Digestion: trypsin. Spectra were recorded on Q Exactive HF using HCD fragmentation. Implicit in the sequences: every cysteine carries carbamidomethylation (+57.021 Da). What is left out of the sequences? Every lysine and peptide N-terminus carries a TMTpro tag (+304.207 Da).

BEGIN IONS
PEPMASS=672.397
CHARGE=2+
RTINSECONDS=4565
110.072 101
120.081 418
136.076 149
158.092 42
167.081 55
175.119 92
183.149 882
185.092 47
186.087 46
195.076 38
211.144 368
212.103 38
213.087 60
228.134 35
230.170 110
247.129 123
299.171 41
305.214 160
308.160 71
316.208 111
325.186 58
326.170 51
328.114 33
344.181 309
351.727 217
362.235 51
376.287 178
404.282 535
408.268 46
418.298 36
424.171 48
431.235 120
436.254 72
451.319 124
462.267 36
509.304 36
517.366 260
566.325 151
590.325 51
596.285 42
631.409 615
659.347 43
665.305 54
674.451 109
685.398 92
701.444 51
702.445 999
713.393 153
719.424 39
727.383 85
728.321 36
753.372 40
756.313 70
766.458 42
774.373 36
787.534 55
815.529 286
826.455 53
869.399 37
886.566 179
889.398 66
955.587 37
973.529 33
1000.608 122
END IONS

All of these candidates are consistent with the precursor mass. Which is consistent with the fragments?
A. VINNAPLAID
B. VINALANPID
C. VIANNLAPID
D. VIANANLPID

B

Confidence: 99%
Marked peaks:
y2 247.129
y3 344.181
b1 404.282
b2 517.366
b3 631.409
b4 702.445
b5 815.529
b6 886.566
b7 1000.608
y3-H2O 326.170
a1 376.287
a4 674.451
a5 787.534
int NA-CO 158.092
int PI-CO 183.149
int NA 186.087
int PI 211.144
int NP 212.103
int IN 228.134
int INA 299.171
int NPI 325.186
intact tag 305.214